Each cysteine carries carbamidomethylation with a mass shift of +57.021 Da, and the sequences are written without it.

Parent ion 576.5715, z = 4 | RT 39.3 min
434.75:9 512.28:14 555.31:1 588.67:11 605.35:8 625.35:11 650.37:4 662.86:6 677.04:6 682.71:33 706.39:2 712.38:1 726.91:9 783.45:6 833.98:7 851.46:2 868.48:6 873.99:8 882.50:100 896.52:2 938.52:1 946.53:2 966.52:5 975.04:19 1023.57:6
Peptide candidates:
* VSAPGQPTIKDLLDLYNFRR - firm
Mods: none
Molecular formula: C104H167N29O30
Error: +5.9 ppm
Explained intensity: 92%
Bonds covered: 11 of 19
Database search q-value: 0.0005
Observed mass: 2302.257 Da
Stretches of unproven order: V1-S2, L12-D14, L15-R20
Peak labels: 434.75 -> y6^2+ | 512.28 -> y17^4+ | 555.31 -> int PTIKD | 588.67 -> y14^3+ | 605.35 -> y9^2+ | 650.37 -> y16^3+ | 662.86 -> y10^2+ | 682.71 -> y17^3+ | 706.39 -> y18^3+ | 726.91 -> y11^2+ | 783.45 -> y12^2+ | 833.98 -> y13^2+ | 851.46 -> b9 | 868.48 -> y6 | 873.99 -> y14-NH3^2+ | 882.50 -> y14^2+ | 946.53 -> y15^2+ | 966.52 -> y16-NH3^2+ | 975.04 -> y16^2+ | 1023.57 -> y17^2+

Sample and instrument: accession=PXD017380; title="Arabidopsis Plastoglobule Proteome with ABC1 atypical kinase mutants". Sample species: Arabidopsis thaliana. The sample: strain: Col-0; time: 2.5 weeks growth; medium: soil, 16 hour photoperiod. The sample was digested using trypsin. Mass spectrometer used: Q Exactive.